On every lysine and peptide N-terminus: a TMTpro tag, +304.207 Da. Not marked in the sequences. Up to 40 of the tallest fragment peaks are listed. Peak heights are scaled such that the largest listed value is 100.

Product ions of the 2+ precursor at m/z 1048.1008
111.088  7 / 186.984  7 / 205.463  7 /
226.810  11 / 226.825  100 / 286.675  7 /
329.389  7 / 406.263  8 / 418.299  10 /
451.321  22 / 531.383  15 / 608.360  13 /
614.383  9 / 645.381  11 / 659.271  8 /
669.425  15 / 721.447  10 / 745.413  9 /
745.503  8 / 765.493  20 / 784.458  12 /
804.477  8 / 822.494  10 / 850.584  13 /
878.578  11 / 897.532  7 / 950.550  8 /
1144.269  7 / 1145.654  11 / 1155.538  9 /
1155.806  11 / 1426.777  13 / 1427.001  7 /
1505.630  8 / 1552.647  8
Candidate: TTTLTQTFLDFAK
Match confidence: almost certain
Alternatives: none
Chemical formula: C84[13C]14H157N17[15N]4O28
Theoretical neutral mass: 2094.1858 Da
Error: +0.6 ppm
Bond coverage: 9 of 12
Protein's organism: Bdellovibrio bacteriovorus
Fragment assignments: b1 = 406.263 | y1 = 451.321 | b3 = 608.360 | y3 = 669.425 | b4 = 721.447 | y4 = 784.458 | b5-H2O = 804.477 | b5 = 822.494 | y5 = 897.532 | b6 = 950.550 | y7 = 1145.654 | b10 = 1426.777

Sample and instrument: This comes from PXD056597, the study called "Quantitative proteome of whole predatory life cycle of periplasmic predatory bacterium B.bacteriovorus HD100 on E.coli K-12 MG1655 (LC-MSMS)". The sample material stems from Bdellovibrio bacteriovorus HD100. The sample: strain: HD100 and K-12 MG1655; material: cell pellet; genotype: wild type; medium: Ca/HEPES buffer. Proteolysis: trypsin. Tandem mass spectra were obtained on Orbitrap Fusion Lumos.